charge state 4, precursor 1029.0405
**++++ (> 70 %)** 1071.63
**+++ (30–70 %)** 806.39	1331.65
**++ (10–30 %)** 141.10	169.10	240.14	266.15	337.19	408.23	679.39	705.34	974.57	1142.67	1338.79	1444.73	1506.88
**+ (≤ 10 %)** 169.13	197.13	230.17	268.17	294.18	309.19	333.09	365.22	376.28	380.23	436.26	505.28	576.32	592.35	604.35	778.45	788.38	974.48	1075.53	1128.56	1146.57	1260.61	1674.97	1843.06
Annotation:
- y1, 376.28
- y3, 592.35
- y4, 679.39
- y5, 778.45
- y7, 974.57
- y8, 1071.63
- y9, 1142.67
- y11, 1338.79
- y13, 1506.88
- y15, 1674.97
- y17, 1843.06
- b4, 705.34
- b5, 806.39
- b7, 974.48
- b8, 1075.53
- b9, 1146.57
- b10, 1260.61
- b11, 1331.65
- b12, 1444.73
- b5-H2O, 788.38
- b9-H2O, 1128.56
- int. PA-CO, 141.10
- int. PA, 169.10
- int. PV-CO, 169.13
- int. PV, 197.13
- int. APA, 240.14
- int. PAP, 266.15
- int. APV, 268.17
- int. PPV, 294.18
- int. C(cam)DG, 333.09
- int. PAAP, 337.19
- int. PAPV, 365.22
- int. PAAPA, 408.23
- int. PAPVA, 436.26
- int. PAAPAP, 505.28
- intact tag, 230.17
Suggested sequence: (tmt)-DSSWTPATANALC(cam)DGALAPAAPAPAPAPVAPPVVSSEK(tmt)
ID confidence: secure
Mods: a TMT 6/10/11-plex tag on the N-terminus, carbamidomethylation on C13 and a TMT 6/10/11-plex tag on K38 | Precursor mass error: +0.8 ppm | Cleavages seen: 19 of 37 | From protein: OmpA family protein (H16_A0788, Q0KDI6) | Protein positions: 56-93 | Protein's organism: Cupriavidus necator | Measured neutral mass: 4112.133 Da | Order not shown by the fragments: D1-W4, P6-A7, C13-A21, P22-A23, P24-A25, P26-A27, P28-V29, P32-V33, S36-E37

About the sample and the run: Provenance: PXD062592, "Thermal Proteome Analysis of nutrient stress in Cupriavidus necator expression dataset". Species: Cupriavidus necator H16. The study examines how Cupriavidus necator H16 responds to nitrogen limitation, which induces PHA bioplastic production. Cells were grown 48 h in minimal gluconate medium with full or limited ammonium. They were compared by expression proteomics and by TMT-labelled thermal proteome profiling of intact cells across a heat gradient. Experimental condition: strain: H16; material: cells. Protease for the digest: trypsin. Mass spectrometer used: Q Exactive. Fragment m/z values are singly charged equivalents where a charge could be assigned, and as recorded otherwise.